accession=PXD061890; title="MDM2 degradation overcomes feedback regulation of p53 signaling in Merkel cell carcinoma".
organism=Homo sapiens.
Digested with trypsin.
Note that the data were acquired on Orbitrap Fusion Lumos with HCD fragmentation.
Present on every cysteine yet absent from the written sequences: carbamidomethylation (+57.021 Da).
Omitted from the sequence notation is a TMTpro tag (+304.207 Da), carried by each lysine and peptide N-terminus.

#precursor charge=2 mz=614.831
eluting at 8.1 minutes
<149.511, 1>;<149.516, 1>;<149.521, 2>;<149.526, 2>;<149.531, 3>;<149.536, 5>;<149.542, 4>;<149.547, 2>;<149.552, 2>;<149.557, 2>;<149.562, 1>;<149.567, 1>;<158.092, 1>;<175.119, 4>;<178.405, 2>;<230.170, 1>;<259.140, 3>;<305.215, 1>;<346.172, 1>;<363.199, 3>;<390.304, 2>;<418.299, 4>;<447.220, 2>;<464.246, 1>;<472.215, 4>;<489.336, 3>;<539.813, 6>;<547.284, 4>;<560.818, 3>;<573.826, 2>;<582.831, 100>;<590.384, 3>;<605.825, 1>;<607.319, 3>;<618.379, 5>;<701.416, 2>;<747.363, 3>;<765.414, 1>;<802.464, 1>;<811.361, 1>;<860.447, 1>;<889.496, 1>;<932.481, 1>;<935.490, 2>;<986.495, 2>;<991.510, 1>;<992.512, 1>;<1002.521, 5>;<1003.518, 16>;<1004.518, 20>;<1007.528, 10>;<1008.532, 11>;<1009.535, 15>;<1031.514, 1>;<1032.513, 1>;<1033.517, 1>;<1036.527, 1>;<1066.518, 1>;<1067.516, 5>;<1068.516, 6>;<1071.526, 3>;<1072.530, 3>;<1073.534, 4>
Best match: LAEM(ox)TSTR, good
Modified residues: oxidation on M4
Monoisotopic mass: 1227.6454 Da
Share of listed intensity explained: 49%
Bond coverage: 6 of 7
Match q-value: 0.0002
Taxon: Homo sapiens
Order not fixed by the main ion series: S6-T7
Explained peaks: 158.092 (y1-NH3), 175.119 (y1), 259.140 (y2-NH3), 305.215 (tag ion), 346.172 (y3-NH3), 363.199 (y3), 390.304 (a1), 418.299 (b1), 447.220 (y4-NH3), 464.246 (y4), 489.336 (b2), 547.284 (y5-CH4SO), 582.831 (precursor-CH4SO^2), 590.384 (a3), 605.825 (precursor-H2O^2), 618.379 (b3), 701.416 (b4-CH4SO), 747.363 (y7-CH4SO), 765.414 (b4), 802.464 (b5-CH4SO), 811.361 (y7), 889.496 (b6-CH4SO), 935.490 (b6-H2O), 1036.527 (b7-H2O)